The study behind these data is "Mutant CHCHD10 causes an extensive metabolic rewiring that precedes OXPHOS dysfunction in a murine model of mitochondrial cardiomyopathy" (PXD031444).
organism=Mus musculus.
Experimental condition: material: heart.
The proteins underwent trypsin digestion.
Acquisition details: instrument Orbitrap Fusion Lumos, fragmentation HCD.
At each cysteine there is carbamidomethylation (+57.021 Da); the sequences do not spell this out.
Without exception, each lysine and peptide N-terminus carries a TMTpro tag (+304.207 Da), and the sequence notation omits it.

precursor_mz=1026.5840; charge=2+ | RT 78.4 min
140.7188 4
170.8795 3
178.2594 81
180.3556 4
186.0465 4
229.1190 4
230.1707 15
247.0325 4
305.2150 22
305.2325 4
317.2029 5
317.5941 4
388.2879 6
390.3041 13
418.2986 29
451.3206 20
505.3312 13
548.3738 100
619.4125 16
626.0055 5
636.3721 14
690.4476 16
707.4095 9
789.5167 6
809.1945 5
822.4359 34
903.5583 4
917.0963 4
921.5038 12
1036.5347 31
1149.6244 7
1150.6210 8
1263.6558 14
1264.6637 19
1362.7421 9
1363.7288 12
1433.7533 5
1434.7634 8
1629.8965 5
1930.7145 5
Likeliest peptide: ISMADVDLNVAAPK (secure, 99%)
PTMs: only the fixed ones
Molecular formula: C78[13C]14H156N18[15N]4O27S
Precursor error: -2.3 ppm
Matched intensity: 69%
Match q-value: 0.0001
Protein match: AHNAK nucleoprotein (Ahnak, E9Q616)
Residues: 575-588
Measured neutral mass: 2051.153 Da
Order not shown by the fragments: none
Fragment assignments: 229.1190 = DL internal | 305.2150 = tag ion | 390.3041 = a1 | 418.2986 = b1 | 451.3206 = y1 | 505.3312 = b2 | 548.3738 = y2 | 619.4125 = y3 | 636.3721 = b3 | 690.4476 = y4 | 707.4095 = b4 | 789.5167 = y5 | 822.4359 = b5 | 903.5583 = y6 | 921.5038 = b6 | 1036.5347 = b7 | 1149.6244 = b8 | 1150.6210 = b8 isotope | 1263.6558 = b9 | 1264.6637 = b9 isotope | 1433.7533 = b11 | 1434.7634 = b11 isotope